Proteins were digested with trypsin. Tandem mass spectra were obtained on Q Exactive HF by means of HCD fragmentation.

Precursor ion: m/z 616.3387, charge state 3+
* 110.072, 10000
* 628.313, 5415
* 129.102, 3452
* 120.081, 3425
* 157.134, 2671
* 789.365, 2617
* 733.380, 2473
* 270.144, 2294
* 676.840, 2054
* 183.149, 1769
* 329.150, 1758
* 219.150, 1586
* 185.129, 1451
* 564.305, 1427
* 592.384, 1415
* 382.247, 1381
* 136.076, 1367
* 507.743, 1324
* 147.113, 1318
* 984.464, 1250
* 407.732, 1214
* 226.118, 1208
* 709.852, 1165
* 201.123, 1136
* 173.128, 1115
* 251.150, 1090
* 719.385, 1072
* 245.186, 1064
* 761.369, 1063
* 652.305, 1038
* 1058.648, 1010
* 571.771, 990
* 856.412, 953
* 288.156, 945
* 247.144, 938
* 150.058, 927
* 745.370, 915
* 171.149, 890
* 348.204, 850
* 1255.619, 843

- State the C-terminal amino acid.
  Leucine or isoleucine, written L/I.

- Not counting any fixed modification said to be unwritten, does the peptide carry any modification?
  None.

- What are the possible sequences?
  LASDHQHPQLQPIHIL
Conf.: fairly confident, 90%

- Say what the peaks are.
  imm. H: 110.07
a2: 157.13
b2: 185.13
internal-PQ: 226.12
y2: 245.19
internal-IH: 251.15
internal-PIH: 348.20
y3: 382.25
b9++: 507.74
y5: 592.38
b11++: 628.31
b6: 652.31
b12++: 676.84
b13++: 733.38
a7: 761.37
b7: 789.37
b11: 1255.62

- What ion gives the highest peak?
  The peak at m/z 110.072 is assigned to imm. H, which represents the immonium ion of histidine.

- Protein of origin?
  Heat shock protein 104 (HSP104, P31539), residues 21 to 36.